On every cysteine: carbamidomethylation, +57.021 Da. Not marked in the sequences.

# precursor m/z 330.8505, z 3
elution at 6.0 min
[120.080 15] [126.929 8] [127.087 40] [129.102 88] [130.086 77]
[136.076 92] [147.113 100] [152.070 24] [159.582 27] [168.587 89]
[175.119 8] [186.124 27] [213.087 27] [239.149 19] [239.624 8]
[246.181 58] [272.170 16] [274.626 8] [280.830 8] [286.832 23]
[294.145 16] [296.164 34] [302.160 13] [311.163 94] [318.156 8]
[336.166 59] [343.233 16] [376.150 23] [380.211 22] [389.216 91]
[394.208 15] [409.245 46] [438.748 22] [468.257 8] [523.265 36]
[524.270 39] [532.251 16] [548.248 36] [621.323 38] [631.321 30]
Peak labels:
ion	m/z
y1 +K	147.11
y2 +V	246.18
y3 +Y	409.25
y4 +D	524.27
y5 +P	621.32
y5^2	311.16
y6^2 +R	389.22
y7^2 +V	438.75
y1-H2O	129.10
y1-NH3	130.09
y5-H2O^2	302.16
y6-H2O^2	380.21
a2	186.12
int PD	213.09
int PDY	376.15
int VRPD	468.26
int RPDY	532.25
immonium Y	136.08
Shortlist:
- NVRPDYVK, almost certain, 99%
Formula: C44H71N13O13
Mass error: +0.2 ppm
Cleavages seen: 7 of 7
Stretches of unproven order: none

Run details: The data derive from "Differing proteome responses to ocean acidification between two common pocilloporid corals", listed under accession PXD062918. Origin (species): Stylophora pistillata. Recorded for this sample: material: whole body tissue; treatment: seawater pCO2 ~940 ppm; time: 62 days; medium: seawater at 28 C; method: Q Exactive HF, label-free. Digestion was done with trypsin. The experiment used HCD for fragmentation.